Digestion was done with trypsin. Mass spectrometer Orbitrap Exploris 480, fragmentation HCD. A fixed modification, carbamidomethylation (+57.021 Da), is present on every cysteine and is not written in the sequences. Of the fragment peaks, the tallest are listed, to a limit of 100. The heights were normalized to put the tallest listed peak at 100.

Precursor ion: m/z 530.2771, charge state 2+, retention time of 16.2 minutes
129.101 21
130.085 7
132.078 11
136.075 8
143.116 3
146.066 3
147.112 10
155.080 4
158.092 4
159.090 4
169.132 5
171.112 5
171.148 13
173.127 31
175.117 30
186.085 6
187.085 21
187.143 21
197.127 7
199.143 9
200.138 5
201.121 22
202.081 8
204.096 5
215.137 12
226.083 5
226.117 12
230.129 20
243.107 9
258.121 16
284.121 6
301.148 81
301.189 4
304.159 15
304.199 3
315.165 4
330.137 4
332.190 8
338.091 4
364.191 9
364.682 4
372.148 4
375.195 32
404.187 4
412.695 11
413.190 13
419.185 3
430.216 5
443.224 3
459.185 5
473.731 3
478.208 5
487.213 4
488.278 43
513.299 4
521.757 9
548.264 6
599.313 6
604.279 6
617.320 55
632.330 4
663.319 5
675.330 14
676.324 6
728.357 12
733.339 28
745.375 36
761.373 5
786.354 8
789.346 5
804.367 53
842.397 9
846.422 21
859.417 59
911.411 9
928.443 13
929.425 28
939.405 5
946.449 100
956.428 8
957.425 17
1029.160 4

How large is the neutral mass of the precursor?
Taking the proton mass 1.00728 off the m/z and then multiplying by 2 gives 1058.540 Da.

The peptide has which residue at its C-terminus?
Arginine [R].

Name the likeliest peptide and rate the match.
ISNQELAER
Probability: 0.90
Not ruled out: LSNQELAER (confidence 0.05)

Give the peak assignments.
158.092 is y1-NH3, 173.127 is a2, 175.117 is y1, 201.121 is b2, 202.081 is internal SN, 243.107 is internal NQ, 304.159 is y2, 315.165 is b3, 330.137 is internal SNQ, 364.191 is y6-H2O++, 364.682 is y6-NH3++, 372.148 is internal NQE, 375.195 is y3, 430.216 is y7++, 443.224 is b4, 473.731 is y8++, 488.278 is y4, 521.757 is precursor-NH3++, 599.313 is y5-H2O, 617.320 is y5, 728.357 is y6-NH3, 745.375 is y6, 842.397 is y7-NH3, 859.417 is y7, 928.443 is y8-H2O, 929.425 is y8-NH3, 946.449 is y8

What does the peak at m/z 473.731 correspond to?
The annotation at m/z 473.731 is y8++, which stands for the last 8 residues (SNQELAER), charge 2+.

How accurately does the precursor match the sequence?
The computed m/z is 530.2751; the error is therefore +3.8 ppm.

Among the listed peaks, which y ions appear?
y1, y2, y3, y4, y5, y6, y7 and y8.